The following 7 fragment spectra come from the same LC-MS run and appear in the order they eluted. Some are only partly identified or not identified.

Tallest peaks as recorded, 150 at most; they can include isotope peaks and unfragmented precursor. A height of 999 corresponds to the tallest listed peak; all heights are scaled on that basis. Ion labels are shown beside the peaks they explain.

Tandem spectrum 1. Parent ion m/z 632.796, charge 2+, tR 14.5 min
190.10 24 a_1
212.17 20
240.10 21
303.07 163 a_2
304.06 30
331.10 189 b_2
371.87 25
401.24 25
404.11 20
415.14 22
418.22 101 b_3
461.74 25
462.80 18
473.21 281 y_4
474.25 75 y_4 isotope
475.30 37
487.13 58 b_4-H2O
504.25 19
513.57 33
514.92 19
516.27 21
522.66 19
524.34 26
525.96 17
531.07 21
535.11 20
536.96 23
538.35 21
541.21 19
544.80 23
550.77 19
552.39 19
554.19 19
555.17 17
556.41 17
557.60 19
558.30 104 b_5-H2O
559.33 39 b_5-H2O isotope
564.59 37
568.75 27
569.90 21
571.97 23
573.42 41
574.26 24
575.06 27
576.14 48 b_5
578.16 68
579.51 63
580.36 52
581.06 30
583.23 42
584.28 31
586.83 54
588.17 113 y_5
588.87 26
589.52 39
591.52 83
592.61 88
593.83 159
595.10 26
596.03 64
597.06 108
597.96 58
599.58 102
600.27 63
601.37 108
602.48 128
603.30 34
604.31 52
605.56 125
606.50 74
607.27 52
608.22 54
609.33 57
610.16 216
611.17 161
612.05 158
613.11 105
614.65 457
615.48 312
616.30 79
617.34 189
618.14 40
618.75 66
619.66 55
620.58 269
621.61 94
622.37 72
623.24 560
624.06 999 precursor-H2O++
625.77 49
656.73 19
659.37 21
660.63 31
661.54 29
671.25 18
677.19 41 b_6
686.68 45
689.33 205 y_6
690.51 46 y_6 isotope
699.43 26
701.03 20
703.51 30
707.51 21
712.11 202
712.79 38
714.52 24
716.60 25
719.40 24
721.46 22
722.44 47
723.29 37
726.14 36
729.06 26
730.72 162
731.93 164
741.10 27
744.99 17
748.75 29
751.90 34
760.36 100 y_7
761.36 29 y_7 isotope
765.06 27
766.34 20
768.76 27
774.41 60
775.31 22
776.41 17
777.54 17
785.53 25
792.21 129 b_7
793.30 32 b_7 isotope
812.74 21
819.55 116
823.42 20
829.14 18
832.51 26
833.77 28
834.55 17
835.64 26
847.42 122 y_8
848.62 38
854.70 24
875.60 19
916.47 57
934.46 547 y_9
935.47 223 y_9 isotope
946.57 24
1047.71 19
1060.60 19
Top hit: [Carbamidomethyl]-C[Carbamidomethyl]LSSATDPQTK (prob. 85%)
Intensity explained: 33%

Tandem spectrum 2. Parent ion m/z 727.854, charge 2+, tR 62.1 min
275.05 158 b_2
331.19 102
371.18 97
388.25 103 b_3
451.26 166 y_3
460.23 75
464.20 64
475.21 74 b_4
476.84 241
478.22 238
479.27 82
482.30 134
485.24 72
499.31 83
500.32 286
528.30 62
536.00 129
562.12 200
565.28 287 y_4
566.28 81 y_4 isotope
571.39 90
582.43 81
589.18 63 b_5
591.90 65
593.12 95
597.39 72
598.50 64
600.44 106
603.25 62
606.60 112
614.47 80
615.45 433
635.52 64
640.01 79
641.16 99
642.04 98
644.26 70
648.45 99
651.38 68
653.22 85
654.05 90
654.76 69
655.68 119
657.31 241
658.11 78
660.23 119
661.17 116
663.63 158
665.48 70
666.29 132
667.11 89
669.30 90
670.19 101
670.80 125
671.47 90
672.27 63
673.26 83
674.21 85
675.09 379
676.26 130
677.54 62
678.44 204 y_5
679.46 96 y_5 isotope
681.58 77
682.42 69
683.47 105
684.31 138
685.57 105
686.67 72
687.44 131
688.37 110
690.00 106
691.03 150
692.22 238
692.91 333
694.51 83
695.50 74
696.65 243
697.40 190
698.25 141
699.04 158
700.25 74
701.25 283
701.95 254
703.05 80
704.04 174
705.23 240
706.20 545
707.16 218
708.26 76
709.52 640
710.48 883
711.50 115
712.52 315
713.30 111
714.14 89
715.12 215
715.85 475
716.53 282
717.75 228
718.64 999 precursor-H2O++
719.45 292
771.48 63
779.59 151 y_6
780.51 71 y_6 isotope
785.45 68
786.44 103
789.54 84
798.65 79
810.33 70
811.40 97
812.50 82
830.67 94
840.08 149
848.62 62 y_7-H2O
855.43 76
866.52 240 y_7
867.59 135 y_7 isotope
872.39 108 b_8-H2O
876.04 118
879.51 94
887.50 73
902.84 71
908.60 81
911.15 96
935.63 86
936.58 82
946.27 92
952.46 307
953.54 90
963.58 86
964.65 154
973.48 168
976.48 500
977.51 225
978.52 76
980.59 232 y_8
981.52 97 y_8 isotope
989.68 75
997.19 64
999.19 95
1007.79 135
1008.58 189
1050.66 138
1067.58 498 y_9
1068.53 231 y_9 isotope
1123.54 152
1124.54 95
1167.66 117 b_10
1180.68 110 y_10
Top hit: [Carbamidomethyl]-C[Carbamidomethyl]GLSNSTLNYLR (prob. 70%)

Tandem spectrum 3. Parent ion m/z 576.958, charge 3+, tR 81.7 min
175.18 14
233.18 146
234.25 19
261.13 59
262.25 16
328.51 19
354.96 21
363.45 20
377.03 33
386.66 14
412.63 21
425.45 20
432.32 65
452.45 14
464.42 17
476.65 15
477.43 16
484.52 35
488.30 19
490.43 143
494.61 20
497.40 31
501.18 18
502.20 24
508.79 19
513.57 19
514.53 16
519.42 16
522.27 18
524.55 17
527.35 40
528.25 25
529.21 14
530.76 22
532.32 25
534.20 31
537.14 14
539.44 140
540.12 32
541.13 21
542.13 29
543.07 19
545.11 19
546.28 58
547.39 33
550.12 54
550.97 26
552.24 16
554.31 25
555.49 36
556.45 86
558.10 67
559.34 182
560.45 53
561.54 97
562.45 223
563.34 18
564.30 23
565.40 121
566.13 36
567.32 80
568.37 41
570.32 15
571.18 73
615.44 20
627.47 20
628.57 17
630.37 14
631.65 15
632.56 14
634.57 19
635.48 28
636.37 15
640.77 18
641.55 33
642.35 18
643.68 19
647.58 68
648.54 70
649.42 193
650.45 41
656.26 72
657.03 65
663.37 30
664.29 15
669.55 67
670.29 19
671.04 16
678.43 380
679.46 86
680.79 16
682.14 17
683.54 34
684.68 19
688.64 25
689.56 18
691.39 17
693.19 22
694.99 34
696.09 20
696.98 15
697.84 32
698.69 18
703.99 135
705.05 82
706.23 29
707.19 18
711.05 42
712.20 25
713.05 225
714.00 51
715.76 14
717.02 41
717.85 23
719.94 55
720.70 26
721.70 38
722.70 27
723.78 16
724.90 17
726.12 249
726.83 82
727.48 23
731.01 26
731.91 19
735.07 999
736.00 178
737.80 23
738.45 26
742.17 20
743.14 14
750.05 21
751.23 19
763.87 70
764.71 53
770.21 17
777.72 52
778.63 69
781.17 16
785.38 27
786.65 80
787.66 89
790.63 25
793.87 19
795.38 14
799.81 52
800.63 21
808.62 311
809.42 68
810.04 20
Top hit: unidentified

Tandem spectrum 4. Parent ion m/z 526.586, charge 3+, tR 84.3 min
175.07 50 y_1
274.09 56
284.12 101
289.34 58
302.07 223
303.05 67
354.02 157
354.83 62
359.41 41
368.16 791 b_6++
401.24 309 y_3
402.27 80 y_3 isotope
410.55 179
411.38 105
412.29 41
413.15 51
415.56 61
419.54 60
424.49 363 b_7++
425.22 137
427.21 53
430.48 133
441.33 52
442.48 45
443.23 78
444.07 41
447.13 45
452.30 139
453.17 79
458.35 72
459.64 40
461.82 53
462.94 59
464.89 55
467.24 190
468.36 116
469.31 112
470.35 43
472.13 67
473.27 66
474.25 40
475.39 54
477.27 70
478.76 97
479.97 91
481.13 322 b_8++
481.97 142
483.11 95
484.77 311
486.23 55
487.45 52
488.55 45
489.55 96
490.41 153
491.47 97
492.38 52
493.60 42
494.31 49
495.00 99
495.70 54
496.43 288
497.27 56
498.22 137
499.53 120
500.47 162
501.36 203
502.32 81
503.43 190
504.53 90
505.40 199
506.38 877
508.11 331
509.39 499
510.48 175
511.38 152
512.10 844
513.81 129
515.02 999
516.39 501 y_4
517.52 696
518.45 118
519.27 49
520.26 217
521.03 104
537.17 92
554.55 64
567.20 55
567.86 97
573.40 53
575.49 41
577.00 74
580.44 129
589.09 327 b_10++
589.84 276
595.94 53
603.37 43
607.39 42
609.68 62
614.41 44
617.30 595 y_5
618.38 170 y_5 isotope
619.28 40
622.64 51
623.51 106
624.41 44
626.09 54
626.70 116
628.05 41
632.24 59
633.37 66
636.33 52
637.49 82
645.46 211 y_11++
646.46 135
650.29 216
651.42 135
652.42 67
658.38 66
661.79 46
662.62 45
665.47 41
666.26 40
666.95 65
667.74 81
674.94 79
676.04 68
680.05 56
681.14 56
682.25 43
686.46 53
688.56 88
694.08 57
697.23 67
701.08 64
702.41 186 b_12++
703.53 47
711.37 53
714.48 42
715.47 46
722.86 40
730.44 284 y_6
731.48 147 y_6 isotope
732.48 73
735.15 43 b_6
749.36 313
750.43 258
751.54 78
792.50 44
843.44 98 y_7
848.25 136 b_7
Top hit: C[Carbamidomethyl]QHAAEIITDLLR + a calcium ion in place of two protons (+37.947 Da) (site open) (prob. 90%)

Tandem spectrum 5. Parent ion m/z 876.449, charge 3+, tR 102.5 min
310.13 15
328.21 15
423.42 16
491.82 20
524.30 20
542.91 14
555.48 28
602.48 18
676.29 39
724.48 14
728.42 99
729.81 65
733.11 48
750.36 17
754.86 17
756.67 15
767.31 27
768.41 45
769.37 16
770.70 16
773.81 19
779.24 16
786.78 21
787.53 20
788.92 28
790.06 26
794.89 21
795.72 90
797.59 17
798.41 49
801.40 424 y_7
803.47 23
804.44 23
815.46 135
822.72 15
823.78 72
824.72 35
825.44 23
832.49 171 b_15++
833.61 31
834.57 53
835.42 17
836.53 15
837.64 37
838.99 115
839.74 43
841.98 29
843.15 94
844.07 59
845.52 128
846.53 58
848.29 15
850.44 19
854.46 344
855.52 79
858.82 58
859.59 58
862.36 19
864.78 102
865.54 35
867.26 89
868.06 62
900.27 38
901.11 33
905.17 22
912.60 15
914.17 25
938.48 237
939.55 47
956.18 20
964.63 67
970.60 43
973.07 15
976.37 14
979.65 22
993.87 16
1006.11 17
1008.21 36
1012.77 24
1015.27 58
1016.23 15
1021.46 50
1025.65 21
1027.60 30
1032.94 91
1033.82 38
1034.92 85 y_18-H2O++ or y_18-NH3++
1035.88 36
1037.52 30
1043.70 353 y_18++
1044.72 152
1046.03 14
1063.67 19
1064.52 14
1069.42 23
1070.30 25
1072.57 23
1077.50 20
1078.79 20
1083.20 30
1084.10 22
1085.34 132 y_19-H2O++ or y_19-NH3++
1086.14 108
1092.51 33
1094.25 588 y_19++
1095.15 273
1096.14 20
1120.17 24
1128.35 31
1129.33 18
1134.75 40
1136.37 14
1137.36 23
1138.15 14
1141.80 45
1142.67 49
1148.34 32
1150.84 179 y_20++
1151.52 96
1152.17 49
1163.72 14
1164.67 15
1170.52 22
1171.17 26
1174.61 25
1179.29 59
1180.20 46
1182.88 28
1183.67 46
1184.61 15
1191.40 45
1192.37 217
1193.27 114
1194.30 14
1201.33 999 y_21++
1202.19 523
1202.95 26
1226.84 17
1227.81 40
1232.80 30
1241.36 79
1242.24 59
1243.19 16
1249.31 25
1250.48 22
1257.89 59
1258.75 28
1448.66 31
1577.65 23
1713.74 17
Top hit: IITITGTQDQIQNAQYLLQNSVK with a calcium ion in place of two protons (+37.947 Da); the site is not settled (prob. 90%)

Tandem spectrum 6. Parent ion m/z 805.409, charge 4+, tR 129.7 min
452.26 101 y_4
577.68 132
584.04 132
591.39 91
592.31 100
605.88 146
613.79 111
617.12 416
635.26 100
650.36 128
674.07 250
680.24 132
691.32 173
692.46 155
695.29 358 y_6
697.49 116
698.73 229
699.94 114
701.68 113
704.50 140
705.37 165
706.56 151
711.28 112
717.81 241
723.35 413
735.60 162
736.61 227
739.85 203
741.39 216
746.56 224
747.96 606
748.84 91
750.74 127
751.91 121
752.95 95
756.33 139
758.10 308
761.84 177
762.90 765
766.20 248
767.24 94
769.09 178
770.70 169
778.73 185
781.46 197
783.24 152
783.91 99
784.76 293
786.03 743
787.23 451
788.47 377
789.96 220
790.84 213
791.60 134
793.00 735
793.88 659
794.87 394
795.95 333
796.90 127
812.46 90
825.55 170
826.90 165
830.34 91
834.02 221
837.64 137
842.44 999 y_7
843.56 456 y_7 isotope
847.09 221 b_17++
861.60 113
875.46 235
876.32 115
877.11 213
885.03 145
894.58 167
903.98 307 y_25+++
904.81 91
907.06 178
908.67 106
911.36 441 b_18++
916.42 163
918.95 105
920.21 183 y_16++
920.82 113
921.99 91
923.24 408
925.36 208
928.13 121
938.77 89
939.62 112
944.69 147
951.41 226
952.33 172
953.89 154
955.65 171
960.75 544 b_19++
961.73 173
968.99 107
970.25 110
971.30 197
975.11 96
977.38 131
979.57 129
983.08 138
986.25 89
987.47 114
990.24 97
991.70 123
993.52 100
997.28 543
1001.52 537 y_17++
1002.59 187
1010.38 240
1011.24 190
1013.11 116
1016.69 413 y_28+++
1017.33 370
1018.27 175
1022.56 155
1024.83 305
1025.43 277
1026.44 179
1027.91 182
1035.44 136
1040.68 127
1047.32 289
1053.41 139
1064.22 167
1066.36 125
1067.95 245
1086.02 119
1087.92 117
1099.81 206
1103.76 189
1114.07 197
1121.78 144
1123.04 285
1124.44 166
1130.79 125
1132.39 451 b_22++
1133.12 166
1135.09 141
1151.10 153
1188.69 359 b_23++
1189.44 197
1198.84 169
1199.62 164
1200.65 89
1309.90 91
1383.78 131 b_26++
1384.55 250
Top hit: GLPQLGTLGAGNHYAEIQVVDEIFNEYAAK with an M+1 precursor (prob. 35%); or GLPQLGTLGAGN[Deamidated]HYAEIQVVDEIFNEYAAK (prob. 20%); or GLPQ[Deamidated]LGTLGAGNHYAEIQVVDEIFNEYAAK (prob. 20%)

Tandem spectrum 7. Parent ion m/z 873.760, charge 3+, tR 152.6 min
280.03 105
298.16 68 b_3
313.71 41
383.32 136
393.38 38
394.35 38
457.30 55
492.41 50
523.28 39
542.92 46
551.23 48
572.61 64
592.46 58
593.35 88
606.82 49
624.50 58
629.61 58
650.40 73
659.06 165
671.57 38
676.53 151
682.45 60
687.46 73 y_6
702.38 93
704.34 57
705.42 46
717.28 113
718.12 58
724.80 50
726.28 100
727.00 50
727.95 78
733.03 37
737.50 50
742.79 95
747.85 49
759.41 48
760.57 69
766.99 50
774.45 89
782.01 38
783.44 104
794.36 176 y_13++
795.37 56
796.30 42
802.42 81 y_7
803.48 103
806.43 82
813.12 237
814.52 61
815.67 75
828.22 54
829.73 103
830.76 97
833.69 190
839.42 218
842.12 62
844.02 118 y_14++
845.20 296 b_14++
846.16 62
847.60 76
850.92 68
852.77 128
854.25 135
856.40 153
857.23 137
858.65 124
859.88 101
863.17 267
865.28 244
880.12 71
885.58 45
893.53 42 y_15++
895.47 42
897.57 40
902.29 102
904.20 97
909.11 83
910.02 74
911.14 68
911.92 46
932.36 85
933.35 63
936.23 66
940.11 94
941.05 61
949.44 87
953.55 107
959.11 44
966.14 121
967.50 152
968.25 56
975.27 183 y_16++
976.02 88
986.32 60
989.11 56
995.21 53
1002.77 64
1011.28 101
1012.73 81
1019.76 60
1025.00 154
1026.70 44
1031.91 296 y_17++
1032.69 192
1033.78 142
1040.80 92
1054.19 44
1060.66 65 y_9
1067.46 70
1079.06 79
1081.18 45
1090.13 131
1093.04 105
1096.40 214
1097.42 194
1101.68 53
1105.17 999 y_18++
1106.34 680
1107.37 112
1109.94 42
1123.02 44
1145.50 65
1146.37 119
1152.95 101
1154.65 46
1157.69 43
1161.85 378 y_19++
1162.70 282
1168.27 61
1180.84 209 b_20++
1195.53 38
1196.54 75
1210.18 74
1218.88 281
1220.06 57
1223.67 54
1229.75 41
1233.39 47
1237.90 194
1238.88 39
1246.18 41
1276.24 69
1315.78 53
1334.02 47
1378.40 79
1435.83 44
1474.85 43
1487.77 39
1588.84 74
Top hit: SPLIFLYVVDTC[Carbamidomethyl]LEEDDLQALK and a potassium ion in place of a proton (+37.956 Da), position not fixed by the fragments (prob. 90%)

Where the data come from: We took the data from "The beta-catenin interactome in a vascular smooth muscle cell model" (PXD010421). Sample from Rattus norvegicus. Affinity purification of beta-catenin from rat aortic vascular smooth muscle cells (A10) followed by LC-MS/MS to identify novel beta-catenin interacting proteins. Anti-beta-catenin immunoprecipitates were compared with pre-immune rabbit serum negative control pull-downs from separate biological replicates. Sample details: strain: A10 (ATCC CRL-1476); material: aortic vascular smooth muscle cells; medium: high glucose DMEM with 10% fetal bovine serum; treatment: rabbit serum control pull-down; extract: immunoprecipitate eluate. Peptides were generated by digestion with trypsin. The spectra come from LTQ Orbitrap Elite, and fragmentation was by CID. Expect fragment mass errors of up to 0.5 m/z.